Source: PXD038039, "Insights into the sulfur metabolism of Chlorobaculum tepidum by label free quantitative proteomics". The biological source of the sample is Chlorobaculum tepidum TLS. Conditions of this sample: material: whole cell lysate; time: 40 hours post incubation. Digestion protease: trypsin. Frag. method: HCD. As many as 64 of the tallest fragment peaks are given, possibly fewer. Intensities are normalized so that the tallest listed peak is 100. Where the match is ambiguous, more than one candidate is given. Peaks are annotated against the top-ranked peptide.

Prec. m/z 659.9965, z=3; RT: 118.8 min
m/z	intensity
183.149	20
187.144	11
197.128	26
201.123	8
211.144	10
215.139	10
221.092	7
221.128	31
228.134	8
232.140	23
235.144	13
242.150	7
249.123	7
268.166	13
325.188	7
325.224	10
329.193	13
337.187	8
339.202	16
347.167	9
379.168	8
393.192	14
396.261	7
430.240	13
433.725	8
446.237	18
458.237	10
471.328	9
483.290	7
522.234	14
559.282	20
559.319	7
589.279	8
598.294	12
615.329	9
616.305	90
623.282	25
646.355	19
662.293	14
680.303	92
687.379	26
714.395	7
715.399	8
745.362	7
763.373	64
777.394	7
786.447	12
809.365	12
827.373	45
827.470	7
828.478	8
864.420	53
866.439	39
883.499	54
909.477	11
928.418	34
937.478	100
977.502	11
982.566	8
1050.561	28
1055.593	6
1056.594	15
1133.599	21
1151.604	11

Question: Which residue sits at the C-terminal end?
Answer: Arginine, written R.

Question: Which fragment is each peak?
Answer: 187.144: int. LT-CO, 197.128: int. PV, 215.139: int. LT, 221.092: int. YG, 221.128: int. TF-CO, 242.150: b5++, 249.123: int. TF, 268.166: int. PVA, 325.224: b3, 329.193: y3-CH4SO, 393.192: y3, 396.261: b4, 433.725: b8++, 458.237: y4-CH4SO, 483.290: b5, 522.234: y4, 559.282: y5-CH4SO, 616.305: y6-CH4SO, 623.282: y5, 646.355: b6, 662.293: y6-H2O, 680.303: y6, 763.373: y7-CH4SO, 809.365: y7-H2O, 827.373: y7, 864.420: y8-CH4SO, 866.439: b8, 909.477: a9, 928.418: y8, 937.478: b9, 977.502: y9-CH4SO, 1050.561: b10, 1133.599: b11-H2O, 1151.604: b11

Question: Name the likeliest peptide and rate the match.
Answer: KPVASYYGALTFGTEAM(+15.99)R
Estimated confidence: 0.99

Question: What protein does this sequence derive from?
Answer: Glutamine synthetase (glnA, Q8KCK4), residues 7 to 24.

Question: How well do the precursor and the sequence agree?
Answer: theoretical_mz=659.9961; error=+0.5 ppm.

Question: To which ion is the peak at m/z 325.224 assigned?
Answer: m/z 325.224, ion b3, the first 3 residues (KPV), charge 1+.

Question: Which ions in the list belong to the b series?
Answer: b3, b4, b5, b6, b8, b9, b10 and b11.